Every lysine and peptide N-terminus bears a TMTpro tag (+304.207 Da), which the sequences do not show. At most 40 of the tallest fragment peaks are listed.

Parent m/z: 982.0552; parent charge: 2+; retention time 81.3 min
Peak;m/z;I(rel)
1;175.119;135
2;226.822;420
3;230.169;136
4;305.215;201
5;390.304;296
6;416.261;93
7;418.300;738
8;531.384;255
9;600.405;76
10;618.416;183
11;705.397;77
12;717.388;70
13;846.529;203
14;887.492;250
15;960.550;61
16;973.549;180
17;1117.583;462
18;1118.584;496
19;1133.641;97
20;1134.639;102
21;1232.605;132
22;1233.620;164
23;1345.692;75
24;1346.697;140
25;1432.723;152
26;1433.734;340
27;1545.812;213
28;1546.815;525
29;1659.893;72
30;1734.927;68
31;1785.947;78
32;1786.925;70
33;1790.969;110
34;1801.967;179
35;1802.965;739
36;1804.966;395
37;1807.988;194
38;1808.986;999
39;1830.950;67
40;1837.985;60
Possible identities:
1) ILSIDTEGLTAEQIR (0.99)
Matched intensity: 47%
Backbone bonds with an ion: 10 of 14
Observed mass: 1962.096 Da
Order taken from the database: T6-E7, T10-E12, Q13-I14
Peak assignments: y1 at 175.119; intact tag at 305.215; a1 at 390.304; y3 at 416.261; b1 at 418.300; b2 at 531.384; b3-H2O at 600.405; b3 at 618.416; y6 at 717.388; b5 at 846.529; y8 at 887.492; parent-NH3²⁺ at 973.549; y10 at 1117.583; y10 iso1 at 1118.584; b8 at 1133.641; b8 iso1 at 1134.639; y11 at 1232.605; y12 at 1345.692; y13 at 1432.723; y14 at 1545.812

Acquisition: enzyme=trypsin. Acquisition instrument: Orbitrap Fusion Lumos.